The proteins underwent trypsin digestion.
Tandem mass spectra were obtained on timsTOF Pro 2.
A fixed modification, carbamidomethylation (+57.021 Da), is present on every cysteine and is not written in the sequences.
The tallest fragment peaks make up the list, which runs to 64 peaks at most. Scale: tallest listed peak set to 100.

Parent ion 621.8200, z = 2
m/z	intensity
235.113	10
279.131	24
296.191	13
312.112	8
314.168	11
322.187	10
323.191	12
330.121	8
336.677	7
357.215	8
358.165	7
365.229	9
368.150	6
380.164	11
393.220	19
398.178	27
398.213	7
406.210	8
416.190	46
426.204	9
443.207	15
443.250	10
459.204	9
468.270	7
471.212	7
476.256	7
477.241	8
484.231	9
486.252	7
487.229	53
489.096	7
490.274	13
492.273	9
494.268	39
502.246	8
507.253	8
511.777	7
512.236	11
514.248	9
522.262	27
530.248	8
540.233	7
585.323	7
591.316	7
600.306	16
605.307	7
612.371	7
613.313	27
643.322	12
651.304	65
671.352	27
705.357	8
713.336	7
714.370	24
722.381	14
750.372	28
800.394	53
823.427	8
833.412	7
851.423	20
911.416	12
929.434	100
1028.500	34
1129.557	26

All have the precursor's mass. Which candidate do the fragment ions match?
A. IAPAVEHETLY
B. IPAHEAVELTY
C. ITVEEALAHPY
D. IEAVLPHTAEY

Select C (ITVEEALAHPY). Matched b and y fragment ions: 1 for A, 1 for B, 11 for C and 2 for D.

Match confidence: firm
What each peak is:
279.131 → y2
416.190 → y3
487.229 → y4
600.306 → y5
671.352 → y6
800.394 → y7
929.434 → y8
1028.500 → y9
1129.557 → y10
443.250 → b4
643.322 → b6
398.178 → y3-H2O
911.416 → y8-H2O
613.313 → prec-NH3^2
314.168 → internal-EAL
322.187 → internal-LAH
393.220 → internal-ALAH
459.204 → internal-TVEE